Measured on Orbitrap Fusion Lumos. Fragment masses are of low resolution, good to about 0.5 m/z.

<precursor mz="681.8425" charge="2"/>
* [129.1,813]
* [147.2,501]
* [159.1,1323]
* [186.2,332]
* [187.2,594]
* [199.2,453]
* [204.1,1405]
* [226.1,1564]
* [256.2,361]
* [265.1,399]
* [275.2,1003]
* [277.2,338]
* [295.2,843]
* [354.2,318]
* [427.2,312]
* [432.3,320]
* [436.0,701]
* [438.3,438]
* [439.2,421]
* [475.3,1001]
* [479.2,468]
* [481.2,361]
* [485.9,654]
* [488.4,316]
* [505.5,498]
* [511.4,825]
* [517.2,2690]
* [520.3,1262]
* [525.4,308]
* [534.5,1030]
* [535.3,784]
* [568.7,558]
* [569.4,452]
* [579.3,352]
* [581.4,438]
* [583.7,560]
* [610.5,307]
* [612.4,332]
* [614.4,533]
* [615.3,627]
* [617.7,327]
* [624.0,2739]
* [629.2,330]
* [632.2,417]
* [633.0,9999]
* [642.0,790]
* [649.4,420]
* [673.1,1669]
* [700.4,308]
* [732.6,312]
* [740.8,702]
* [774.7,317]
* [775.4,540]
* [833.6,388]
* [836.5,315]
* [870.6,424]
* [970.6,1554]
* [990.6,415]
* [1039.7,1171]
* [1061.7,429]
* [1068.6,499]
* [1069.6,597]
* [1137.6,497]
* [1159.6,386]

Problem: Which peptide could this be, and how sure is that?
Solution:
#1 KPS[Phospho]HTSAVSIAGK	confident, 99%

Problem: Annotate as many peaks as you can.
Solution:
y1-H2O 129.1
y1 147.2
y2-H2O 186.2
y2-NH3 187.2
y2 204.1
b2 226.1
y3 275.2
b3-H3PO4 295.2
b4-H3PO4 432.3
y5 475.3
y10(2+) 485.9
y11-H3PO4(2+) 520.3
precursor-H3PO4(2+) 633.0
precursor-H2O(2+) 673.1
y8 732.6
y9 833.6
y10 970.6
b10-H3PO4 990.6
y11 1137.6
b11 1159.6

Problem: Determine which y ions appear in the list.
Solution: y1, y2, y3, y5, y8, y9, y10 and y11.

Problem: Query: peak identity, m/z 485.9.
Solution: m/z 485.9, ion y10(2+), the last 10 residues (HTSAVSIAGK), charge 2+.

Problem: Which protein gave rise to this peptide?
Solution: Echinoderm microtubule-associated protein-like 4 (EML4, Q9HC35), residues 92 to 104.

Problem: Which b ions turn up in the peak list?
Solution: b2 and b11.